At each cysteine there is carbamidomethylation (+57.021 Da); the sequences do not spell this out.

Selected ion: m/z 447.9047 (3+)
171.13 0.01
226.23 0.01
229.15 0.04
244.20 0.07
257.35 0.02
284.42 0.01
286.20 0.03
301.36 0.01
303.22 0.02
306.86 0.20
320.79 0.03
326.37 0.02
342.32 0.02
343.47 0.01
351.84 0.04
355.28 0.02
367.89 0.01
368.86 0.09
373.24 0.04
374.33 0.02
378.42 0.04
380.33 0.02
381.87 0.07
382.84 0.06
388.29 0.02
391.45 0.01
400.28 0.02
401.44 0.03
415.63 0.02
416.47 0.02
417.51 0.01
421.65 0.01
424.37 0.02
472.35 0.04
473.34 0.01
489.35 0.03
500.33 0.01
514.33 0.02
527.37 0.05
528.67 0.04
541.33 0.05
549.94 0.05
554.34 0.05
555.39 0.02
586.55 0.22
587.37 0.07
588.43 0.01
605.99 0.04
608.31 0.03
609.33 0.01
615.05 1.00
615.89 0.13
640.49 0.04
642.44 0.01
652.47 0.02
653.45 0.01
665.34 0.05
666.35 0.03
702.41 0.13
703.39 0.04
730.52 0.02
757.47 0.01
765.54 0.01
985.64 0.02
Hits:
1. IGDRVVN(deam)DVEPK, probability 0.98
Modifications: deamidation on N7 | Elemental formula: C57H96N16O21 | Calculated mass: 1340.6936 Da | Mass error: -1.0 ppm
Peaks accounted for:
m/z 244.20: y2
m/z 286.20: b3
m/z 320.79: b6(2+)
m/z 351.84: y6(2+)
m/z 373.24: y3
m/z 378.42: b7(2+)
m/z 401.44: y7(2+)
m/z 424.37: b4-H2O
m/z 472.35: y4
m/z 473.34: y4 iso1
m/z 541.33: b5
m/z 549.94: b10(2+)
m/z 586.55: y10(2+)
m/z 615.05: y11(2+)
m/z 640.49: b6
m/z 702.41: y6
m/z 703.39: y6 iso1

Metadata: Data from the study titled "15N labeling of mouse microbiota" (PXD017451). Experimental condition: organism: Mus musculus gut microbiota; material: stool; treatment: 15N-labelled diet; mixture: labelled sample plus unlabelled day 0 reference. Digestion protease: trypsin. Run on LTQ Orbitrap Elite, fragmented with CID. Fragment m/z values are accurate only to about 0.5.